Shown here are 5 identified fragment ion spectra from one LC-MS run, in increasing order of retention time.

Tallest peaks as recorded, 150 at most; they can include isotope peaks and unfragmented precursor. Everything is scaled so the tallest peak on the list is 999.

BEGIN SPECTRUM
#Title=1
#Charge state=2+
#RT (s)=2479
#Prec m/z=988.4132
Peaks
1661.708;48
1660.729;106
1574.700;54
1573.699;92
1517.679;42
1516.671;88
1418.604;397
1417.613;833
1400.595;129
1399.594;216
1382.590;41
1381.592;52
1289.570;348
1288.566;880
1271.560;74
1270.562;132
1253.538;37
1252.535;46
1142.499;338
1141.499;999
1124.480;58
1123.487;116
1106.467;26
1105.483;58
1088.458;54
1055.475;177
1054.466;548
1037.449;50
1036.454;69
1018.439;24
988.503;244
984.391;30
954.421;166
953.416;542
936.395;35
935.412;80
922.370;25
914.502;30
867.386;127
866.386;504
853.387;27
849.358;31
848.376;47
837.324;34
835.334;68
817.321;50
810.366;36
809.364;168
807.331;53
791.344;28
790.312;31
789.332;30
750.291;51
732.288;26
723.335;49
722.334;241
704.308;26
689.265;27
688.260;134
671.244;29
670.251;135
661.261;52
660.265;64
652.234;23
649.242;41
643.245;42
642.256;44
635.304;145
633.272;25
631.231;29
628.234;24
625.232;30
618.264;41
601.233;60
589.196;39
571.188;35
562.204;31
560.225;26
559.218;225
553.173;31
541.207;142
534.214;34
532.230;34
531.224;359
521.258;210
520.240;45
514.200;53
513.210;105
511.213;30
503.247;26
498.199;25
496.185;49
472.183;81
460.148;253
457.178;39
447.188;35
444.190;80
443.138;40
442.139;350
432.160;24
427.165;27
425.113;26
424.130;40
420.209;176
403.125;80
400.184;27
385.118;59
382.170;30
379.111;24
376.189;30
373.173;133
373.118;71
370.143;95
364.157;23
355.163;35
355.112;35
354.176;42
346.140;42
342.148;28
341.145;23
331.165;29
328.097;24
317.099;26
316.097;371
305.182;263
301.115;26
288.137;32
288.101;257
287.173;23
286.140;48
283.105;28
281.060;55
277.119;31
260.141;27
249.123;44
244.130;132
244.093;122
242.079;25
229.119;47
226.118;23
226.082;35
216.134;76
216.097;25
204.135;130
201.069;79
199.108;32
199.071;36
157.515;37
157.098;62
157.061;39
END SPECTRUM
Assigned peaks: y2+ = 204.135, y3+ = 305.182, y4+ = 420.209, y5+ = 521.258, y6+ = 635.304, y7+ = 722.334, y8+ = 809.364, y9+ = 866.386, y10+ = 953.416, y11+ = 1054.466, y12+ = 1141.499, y13+ = 1288.566, y14+ = 1417.613, y15+ = 1516.671, y16+ = 1573.699, y17+ = 1660.729, b2+ = 316.097, b3+ = 403.125, b4+ = 460.148, b5+ = 559.218, b6+ = 688.260, b7+ = 835.334, b8+ = 922.370, y3-H2O+ = 287.173, y5-H2O+ = 503.247, y9-H2O+ = 848.376, y9-NH3+ = 849.358, y10-H2O+ = 935.412, y10-NH3+ = 936.395, y11-H2O+ = 1036.454, y12-H2O+ = 1123.487, y13-H2O+ = 1270.562, y14-H2O+ = 1399.594, b3-H2O+ = 385.118, b4-H2O+ = 442.139, b5-H2O+ = 541.207, b6-H2O+ = 670.251, b7-H2O+ = 817.321, a2+ = 288.101, a5+ = 531.224, a6+ = 660.265, a7+ = 807.331, int GV = 157.098, int NT = 216.097, int SGV-H2O = 226.118, int VE = 229.119, int SGV = 244.130, int EF-CO = 249.123, int EF = 277.119, int GVE = 286.140, int C[+125.0477]SG = 373.118, int SGVE = 373.173, int VEF = 376.189, int C[+125.0477]SGV = 472.183, b2+ isotope = 317.099, b4-H2O+ isotope = 443.138, a5+ isotope = 532.230, b5+ isotope = 560.225, b6+ isotope = 689.265, y7+ isotope = 723.335, y8+ isotope = 810.366, y9+ isotope = 867.386, y10+ isotope = 954.421, y11-H2O+ isotope = 1037.449, y11+ isotope = 1055.475, y12+ isotope = 1142.499, y13-H2O+ isotope = 1271.560, y13+ isotope = 1289.570, y14-H2O+ isotope = 1400.595, y14+ isotope = 1418.604, y15+ isotope = 1517.679, y16+ isotope = 1574.700
Candidate sequences:
* SC[+125.0477]SGVEFSTSGSSNTDTGK [good, 90%]
Protein's organism: Homo sapiens
Neutral mass: 1974.812 Da

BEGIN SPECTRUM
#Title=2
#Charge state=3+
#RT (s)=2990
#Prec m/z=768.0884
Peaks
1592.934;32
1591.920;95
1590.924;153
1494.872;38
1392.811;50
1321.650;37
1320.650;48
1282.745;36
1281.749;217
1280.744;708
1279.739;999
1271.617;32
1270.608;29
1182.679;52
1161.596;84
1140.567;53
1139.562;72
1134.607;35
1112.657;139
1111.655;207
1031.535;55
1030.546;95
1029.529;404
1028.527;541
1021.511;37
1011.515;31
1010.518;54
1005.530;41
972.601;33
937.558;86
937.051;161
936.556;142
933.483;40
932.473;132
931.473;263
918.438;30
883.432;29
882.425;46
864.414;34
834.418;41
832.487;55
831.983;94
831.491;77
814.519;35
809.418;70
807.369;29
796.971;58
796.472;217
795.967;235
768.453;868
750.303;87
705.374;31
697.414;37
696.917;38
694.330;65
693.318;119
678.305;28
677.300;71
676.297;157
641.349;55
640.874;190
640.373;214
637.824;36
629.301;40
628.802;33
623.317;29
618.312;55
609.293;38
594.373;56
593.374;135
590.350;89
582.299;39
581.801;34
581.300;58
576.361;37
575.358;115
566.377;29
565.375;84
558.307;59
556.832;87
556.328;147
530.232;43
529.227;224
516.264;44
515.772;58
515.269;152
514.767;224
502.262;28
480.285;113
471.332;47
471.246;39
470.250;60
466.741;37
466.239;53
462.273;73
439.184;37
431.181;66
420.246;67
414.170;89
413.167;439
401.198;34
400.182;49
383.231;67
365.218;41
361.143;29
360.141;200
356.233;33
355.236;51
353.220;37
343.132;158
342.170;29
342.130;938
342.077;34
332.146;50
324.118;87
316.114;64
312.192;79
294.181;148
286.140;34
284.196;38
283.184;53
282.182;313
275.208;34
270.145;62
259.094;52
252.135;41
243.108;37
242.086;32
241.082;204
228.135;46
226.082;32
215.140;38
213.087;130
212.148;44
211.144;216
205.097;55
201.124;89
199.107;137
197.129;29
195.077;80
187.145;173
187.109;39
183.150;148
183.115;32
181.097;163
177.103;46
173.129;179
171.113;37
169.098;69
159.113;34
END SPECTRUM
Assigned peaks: y2+ = 275.208, y4+ = 471.332, y6+ = 814.519, y9+ = 1111.655, y9++ = 556.328, y10+ = 1182.679, y11+ = 1279.739, y11++ = 640.373, y12+ = 1392.811, y12++ = 696.917, y14+ = 1590.924, y14++ = 795.967, y15++ = 831.491, y17++ = 936.556, b2+ = 259.094, b3+ = 360.141, b4+ = 431.181, b2-H2O+ = 241.082, b3-H2O+ = 342.130, b4-H2O+ = 413.167, b10-H2O+ = 1005.530, a3+ = 332.146, int AP = 169.098, int PT-CO = 171.113, int PT-H2O = 181.097, int PL-CO = 183.150, int TI-CO = 187.145, int PV = 197.129, int PT = 199.107, int PL = 211.144, int TI = 215.140, int TAP-H2O = 252.135, int TAP = 270.145, int APL = 282.182, int PTI-H2O = 294.181, int PTI = 312.192, int APLA = 353.220, int TAPL = 383.231, int PLAPT = 480.285, int PL isotope = 212.148, b2-H2O+ isotope = 242.086, int APL isotope = 283.184, b3-H2O+ isotope = 343.132, b3+ isotope = 361.143, b4-H2O+ isotope = 414.170, y9++ isotope = 556.832, y11++ isotope = 640.874, y12++ isotope = 697.414, y14++ isotope = 796.472, y14++ 2nd isotope = 796.971, y17++ isotope = 937.051, y17++ 2nd isotope = 937.558, y9+ isotope = 1112.657, y11+ isotope = 1280.744, y11+ 2nd isotope = 1281.749, y11+ 3rd isotope = 1282.745, y14+ isotope = 1591.920, y14+ 2nd isotope = 1592.934
Candidate sequences:
* [Acetyl]-SETAPLAPTIPAPAEK[GG]TPVKK [good, 90%]
Mass error: -6.4 ppm
Matched intensity: 54%
Protein's organism: Homo sapiens
Neutral mass: 2301.243 Da

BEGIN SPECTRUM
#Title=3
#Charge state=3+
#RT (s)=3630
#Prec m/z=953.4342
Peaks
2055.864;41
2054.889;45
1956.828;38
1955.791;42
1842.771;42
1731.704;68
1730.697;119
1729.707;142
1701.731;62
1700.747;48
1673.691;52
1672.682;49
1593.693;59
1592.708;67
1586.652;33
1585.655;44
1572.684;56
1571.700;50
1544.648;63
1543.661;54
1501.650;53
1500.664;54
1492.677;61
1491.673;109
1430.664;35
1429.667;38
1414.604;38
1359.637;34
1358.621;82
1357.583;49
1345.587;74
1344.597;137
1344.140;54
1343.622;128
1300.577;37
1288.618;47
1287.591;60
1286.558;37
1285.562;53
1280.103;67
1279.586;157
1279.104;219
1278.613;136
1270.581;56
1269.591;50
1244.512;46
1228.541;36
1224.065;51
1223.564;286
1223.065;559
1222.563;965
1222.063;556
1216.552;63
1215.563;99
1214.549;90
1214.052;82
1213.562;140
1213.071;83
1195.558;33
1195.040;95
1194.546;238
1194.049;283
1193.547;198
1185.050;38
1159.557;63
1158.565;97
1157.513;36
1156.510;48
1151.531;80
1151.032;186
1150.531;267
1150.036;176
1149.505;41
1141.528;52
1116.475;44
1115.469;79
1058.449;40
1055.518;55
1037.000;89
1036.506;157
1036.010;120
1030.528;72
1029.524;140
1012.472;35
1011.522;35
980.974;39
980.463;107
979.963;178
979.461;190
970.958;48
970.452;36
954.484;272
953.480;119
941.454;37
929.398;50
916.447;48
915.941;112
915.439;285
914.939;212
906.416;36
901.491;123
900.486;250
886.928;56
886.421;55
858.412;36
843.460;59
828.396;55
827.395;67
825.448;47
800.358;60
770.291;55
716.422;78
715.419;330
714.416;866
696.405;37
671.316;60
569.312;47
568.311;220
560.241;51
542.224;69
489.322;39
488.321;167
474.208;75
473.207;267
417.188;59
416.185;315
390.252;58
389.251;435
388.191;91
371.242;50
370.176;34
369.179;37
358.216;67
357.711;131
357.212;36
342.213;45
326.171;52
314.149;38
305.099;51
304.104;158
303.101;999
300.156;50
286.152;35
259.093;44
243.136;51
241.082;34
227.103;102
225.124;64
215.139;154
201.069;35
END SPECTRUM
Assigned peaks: y2+ = 389.251, y3+ = 488.321, y5+ = 714.416, y5++ = 357.711, y6+ = 843.460, y7+ = 900.486, y8+ = 1029.524, y9+ = 1158.565, y10+ = 1287.591, y12+ = 1429.667, y15++ = 886.421, y16++ = 914.939, y17++ = 979.461, y18++ = 1036.010, y19++ = 1150.036, y20++ = 1193.547, y21++ = 1222.063, y22++ = 1278.613, b2+ = 303.101, b3+ = 416.185, b4+ = 473.207, b5+ = 560.241, b11+ = 1300.577, b13+ = 1500.664, b14+ = 1571.700, b15+ = 1700.747, y2-H2O+ = 371.242, y5-H2O+ = 696.405, y6-H2O+ = 825.448, y8-H2O+ = 1011.522, y9-NH3+ = 1141.528, y10-H2O+ = 1269.591, y10-NH3+ = 1270.581, y11-NH3++ = 671.316, y16-NH3++ = 906.416, y17-H2O++ = 970.452, y17-NH3++ = 970.958, y21-H2O++ = 1213.071, y21-NH3++ = 1213.562, b5-H2O+ = 542.224, b6-H2O+ = 770.291, a3+ = 388.191, int EL-CO = 215.139, int EL-H2O = 225.124, int EP = 227.103, int EE-H2O = 241.082, int EL = 243.136, int EE = 259.093, int RE = 286.152, int ELG = 300.156, int PEV = 326.171, int VK[+114.0429] = 342.213, int PEVK[+114.0429] = 568.311, b2+ isotope = 304.104, y5++ isotope = 358.216, y2+ isotope = 390.252, b3+ isotope = 417.188, b4+ isotope = 474.208, y3+ isotope = 489.322, int PEVK[+114.0429] isotope = 569.312, y5+ isotope = 715.419, y5+ 2nd isotope = 716.422, y15++ isotope = 886.928, y7+ isotope = 901.491, y16++ isotope = 915.439, y16++ 2nd isotope = 915.941, y16++ 3rd isotope = 916.447, y17++ isotope = 979.963, y17++ 2nd isotope = 980.463, y8+ isotope = 1030.528, y18++ isotope = 1036.506, y18++ 2nd isotope = 1037.000, y19++ isotope = 1150.531, y19++ 2nd isotope = 1151.032, y19++ 3rd isotope = 1151.531, y20++ isotope = 1194.049, y20++ 2nd isotope = 1194.546, y20++ 3rd isotope = 1195.040, y21++ isotope = 1222.563, y21++ 2nd isotope = 1223.065, y21++ 3rd isotope = 1223.564, y22++ isotope = 1279.104, y12+ isotope = 1430.664
Candidate sequences:
* [+42.0106]-MELGSC[+125.0477]LEGGREAAEEEGEPEVK[+114.0429]K [good, 90%]
Protein's organism: Homo sapiens
Neutral mass: 2857.281 Da

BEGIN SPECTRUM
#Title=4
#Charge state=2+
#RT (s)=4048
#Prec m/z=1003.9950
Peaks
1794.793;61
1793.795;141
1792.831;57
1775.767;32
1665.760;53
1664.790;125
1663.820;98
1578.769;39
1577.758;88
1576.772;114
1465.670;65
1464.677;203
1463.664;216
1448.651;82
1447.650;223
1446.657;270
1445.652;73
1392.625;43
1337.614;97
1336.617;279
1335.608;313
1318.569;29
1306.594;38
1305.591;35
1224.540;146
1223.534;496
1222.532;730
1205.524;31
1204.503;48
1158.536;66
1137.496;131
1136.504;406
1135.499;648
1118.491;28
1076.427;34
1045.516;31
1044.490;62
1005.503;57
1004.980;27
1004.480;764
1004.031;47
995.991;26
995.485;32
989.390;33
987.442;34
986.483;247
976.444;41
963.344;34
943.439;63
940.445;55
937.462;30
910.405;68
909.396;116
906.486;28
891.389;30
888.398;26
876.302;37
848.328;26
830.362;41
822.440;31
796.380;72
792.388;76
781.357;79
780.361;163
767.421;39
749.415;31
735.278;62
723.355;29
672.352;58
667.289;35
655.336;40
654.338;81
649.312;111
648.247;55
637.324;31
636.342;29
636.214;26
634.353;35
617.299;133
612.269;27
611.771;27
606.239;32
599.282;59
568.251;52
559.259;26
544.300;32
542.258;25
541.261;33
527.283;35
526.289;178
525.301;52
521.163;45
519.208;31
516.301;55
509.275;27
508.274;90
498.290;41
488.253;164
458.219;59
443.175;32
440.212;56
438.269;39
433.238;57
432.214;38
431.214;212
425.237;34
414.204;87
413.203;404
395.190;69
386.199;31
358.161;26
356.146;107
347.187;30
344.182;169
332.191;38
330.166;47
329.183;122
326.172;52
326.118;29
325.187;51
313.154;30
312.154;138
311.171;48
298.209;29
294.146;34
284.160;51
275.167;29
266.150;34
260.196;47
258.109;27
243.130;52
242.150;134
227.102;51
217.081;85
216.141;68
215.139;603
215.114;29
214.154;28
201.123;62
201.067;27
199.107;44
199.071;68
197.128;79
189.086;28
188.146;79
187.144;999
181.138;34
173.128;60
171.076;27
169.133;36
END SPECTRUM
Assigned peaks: y2+ = 260.196, y3+ = 488.253, y4+ = 617.299, y5+ = 780.361, y6+ = 909.396, y8+ = 1135.499, y8++ = 568.251, y9+ = 1222.532, y9++ = 611.771, y10+ = 1335.608, y11+ = 1463.664, y12+ = 1576.772, y13+ = 1663.820, y14+ = 1792.831, b2+ = 215.139, b3+ = 344.182, b4+ = 431.214, b5+ = 544.300, b6+ = 672.352, y4-H2O+ = 599.282, y6-H2O+ = 891.389, y8-NH3+ = 1118.491, y9-H2O+ = 1204.503, y9-NH3+ = 1205.524, y10-NH3+ = 1318.569, y11-H2O+ = 1445.652, y11-NH3+ = 1446.657, y14-NH3++ = 888.398, b2-H2O+ = 197.128, b3-H2O+ = 326.172, b4-H2O+ = 413.203, b5-H2O+ = 526.289, b6-H2O+ = 654.338, b7-H2O+ = 767.421, a2+ = 187.144, a5+ = 516.301, p-NH3++ = 995.485, int SI-CO = 173.128, int ES-CO = 189.086, int ES-H2O = 199.071, int PE-CO = 199.107, int SI = 201.123, int IQ-CO = 214.154, int ES = 217.081, int PE = 227.102, int IQ = 242.150, int SIQ-H2O = 311.171, int IES-H2O = 312.154, int SIQ = 329.183, int IES = 330.166, int PEE = 356.146, int SPEE = 443.175, int PEEY = 519.208, int PEEYE = 648.247, a2+ isotope = 188.146, b2+ isotope = 216.141, b4-H2O+ isotope = 414.204, b4+ isotope = 432.214, y9++ isotope = 612.269, b6-H2O+ isotope = 655.336, y5+ isotope = 781.357, y6+ isotope = 910.405, p-NH3++ isotope = 995.991, y8+ isotope = 1136.504, y9+ isotope = 1223.534, y9+ 2nd isotope = 1224.540, y10+ isotope = 1336.617, y10+ 2nd isotope = 1337.614, y11-NH3+ isotope = 1447.650, y11-NH3+ 2nd isotope = 1448.651, y11+ isotope = 1464.677, y11+ 2nd isotope = 1465.670
Candidate sequences:
* TIESIQLSPEEYEC[+125.0477]LK [good, 90%]
Protein's organism: Homo sapiens
Neutral mass: 2005.975 Da

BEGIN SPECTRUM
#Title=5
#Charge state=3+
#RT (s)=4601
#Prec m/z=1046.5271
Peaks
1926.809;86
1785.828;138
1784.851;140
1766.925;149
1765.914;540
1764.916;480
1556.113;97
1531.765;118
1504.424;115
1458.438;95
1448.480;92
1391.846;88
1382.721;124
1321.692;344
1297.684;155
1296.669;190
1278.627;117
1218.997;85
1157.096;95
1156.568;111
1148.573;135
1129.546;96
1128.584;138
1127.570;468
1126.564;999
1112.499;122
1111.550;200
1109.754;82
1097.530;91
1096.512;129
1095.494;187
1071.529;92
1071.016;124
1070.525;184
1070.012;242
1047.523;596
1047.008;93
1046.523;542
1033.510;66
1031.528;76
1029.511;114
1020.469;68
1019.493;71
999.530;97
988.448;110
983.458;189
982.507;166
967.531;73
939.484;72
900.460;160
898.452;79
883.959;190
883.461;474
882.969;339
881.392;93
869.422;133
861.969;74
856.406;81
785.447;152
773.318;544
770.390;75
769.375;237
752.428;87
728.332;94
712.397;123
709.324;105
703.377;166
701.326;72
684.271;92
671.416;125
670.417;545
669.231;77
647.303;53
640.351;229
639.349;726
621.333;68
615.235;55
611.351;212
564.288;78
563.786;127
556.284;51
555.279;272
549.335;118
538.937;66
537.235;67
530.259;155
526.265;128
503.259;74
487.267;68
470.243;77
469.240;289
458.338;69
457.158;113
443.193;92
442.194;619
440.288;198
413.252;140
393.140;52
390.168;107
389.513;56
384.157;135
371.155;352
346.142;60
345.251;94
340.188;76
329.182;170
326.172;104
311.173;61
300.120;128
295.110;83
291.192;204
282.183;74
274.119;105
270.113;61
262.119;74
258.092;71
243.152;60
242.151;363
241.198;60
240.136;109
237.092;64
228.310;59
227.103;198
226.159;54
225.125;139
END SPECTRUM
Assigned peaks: y3+ = 345.251, y4+ = 458.338, y6+ = 670.417, y7+ = 785.447, y8+ = 900.460, y9+ = 1029.511, y10+ = 1126.564, y10++ = 563.786, y12+ = 1296.669, y15+ = 1764.916, y15++ = 882.969, y16++ = 939.484, b2+ = 242.151, b3+ = 329.182, y10-NH3++ = 555.279, b2-NH3+ = 225.125, b3-H2O+ = 311.173, p+++ = 1046.523, int PDI = 326.172, int IPE = 340.188, int K[GG]GL = 413.252, int PEDD = 457.158, int PEK[GG] = 469.240, int PEK[GG]G = 526.265, int PEK[GG]GL = 639.349, b2+ isotope = 243.152, int PEK[GG] isotope = 470.243, y10++ isotope = 564.288, int PEK[GG]GL isotope = 640.351, y6+ isotope = 671.416, y10+ isotope = 1127.570, y15+ isotope = 1765.914, y15+ 2nd isotope = 1766.925
Candidate sequences:
* LQSWEETWSLIPEK[GG]GLPEDDPDIVVK [good, 90%]
Mass error: -0.3 ppm
Matched intensity: 40%
Protein's organism: Homo sapiens
Neutral mass: 3136.559 Da

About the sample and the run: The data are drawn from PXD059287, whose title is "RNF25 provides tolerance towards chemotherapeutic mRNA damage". The material is from Homo sapiens. The study asks how cells tolerate RNA damage caused by the chemotherapeutic nucleoside analogue azacytidine, and identifies RNF25 as a resistance factor and GCN1/GCN2 as mediators of the integrated stress response. Triple-SILAC-labelled HAP1 cells of different genotypes (control AAVS, RNF25, GCN1 or GCN2 knockout) were treated with cytidine or azacytidine for 4 hours. Labels were pooled, and ubiquitylome (diGly) and phosphoproteome enrichments were analysed. SILAC HAP1 lysates (RIPA, 500 mM NaCl, sonication) pooled 1:1:1, acetone precipitated, trypsin digested; diGly antibody or TiO2 enrichment, SCX fractionation, StageTips; nanoLC C18 55 cm, DDA top15 HCD on Orbitrap. The sample: strain: HAP1; material: cells; dose: 5 µM; time: 4 hours; extract: diGly (ubiquitin remnant) peptide enrichment. Digestion of the proteins employed trypsin. Acquisition details: instrument Q Exactive Plus, fragmentation HCD.